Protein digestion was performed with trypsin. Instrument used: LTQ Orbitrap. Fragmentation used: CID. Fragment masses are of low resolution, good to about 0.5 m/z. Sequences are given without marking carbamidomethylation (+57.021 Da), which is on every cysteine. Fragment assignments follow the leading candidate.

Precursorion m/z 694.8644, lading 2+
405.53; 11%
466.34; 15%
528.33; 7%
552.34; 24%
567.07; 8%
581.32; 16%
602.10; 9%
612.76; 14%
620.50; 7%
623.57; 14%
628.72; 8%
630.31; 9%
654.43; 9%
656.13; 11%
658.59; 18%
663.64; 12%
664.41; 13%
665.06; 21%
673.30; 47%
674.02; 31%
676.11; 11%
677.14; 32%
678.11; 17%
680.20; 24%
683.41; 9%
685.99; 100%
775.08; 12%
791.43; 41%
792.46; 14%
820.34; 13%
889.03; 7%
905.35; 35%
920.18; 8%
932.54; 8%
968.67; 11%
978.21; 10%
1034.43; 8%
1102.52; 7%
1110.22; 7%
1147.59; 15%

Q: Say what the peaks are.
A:
  466.34 b(4)-18
  552.34 y(4)
  581.32 b(5)-17
  623.57 y(5)
  685.99 precursor-18^2+
  791.43 y(7)
  792.46 y(7) 13C
  820.34 b(8)-17
  905.35 y(8)
  1034.43 y(9)
  1147.59 y(10)

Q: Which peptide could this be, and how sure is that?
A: QLLENPAAFTER [firm]

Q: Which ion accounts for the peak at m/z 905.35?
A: The annotation at m/z 905.35 is y(8), which stands for the last 8 residues (NPAAFTER), charge 1+.